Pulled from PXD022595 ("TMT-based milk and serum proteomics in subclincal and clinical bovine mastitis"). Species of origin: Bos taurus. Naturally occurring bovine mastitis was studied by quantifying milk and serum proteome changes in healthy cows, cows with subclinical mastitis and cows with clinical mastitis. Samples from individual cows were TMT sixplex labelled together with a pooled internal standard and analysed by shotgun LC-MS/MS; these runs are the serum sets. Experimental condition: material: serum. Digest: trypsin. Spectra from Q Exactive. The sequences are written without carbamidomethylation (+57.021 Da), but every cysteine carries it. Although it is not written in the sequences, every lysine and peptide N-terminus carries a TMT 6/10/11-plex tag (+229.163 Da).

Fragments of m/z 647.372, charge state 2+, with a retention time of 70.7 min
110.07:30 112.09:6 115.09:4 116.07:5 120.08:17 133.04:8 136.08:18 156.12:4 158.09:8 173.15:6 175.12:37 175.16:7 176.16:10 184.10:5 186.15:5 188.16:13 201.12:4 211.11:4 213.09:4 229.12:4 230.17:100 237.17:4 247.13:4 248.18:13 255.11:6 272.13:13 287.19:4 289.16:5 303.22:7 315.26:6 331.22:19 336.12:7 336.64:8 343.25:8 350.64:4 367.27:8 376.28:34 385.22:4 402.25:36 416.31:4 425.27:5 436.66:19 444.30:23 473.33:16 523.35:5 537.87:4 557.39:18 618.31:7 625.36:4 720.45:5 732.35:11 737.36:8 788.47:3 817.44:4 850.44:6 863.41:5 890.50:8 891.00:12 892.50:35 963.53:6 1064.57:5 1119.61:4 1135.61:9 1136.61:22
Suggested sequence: TIIYGSTGRP, probability 0.99
Molecular formula: C55[13C]4H97N14[15N]O17; Source protein: Ig lamda chain variable region (A0A6B9SF68); Protein positions: 49-58; Taxon: Bos taurus; Neutral mass: 1292.729 Da; Order not shown by the fragments: G5-R9
Peak annotations:
110.07 30 none
112.09 6 immonium R-17
115.09 4 none
116.07 5 y1
120.08 17 none
133.04 8 none
136.08 18 immonium Y
156.12 4 none
158.09 8 none
173.15 6 none
175.12 37 none
175.16 7 none
176.16 10 none
184.10 5 none
186.15 5 none
188.16 13 none
201.12 4 none
211.11 4 none
213.09 4 none
229.12 4 none
230.17 100 cleaved tag
237.17 4 none
247.13 4 none
248.18 13 none
255.11 6 none
272.13 13 none
287.19 4 none
289.16 5 none
303.22 7 a1
315.26 6 none
331.22 19 b1
336.12 7 none
336.64 8 none
343.25 8 none
350.64 4 none
367.27 8 none
376.28 34 none
385.22 4 none
402.25 36 none
416.31 4 a2
425.27 5 none
436.66 19 none
444.30 23 b2
473.33 16 none
523.35 5 none
537.87 4 none
557.39 18 b3
618.31 7 none
625.36 4 none
720.45 5 b4
732.35 11 none
737.36 8 y7
788.47 3 none
817.44 4 none
850.44 6 y8
863.41 5 none
890.50 8 none
891.00 12 none
892.50 35 none
963.53 6 y9
1064.57 5 none
1119.61 4 none
1135.61 9 none
1136.61 22 none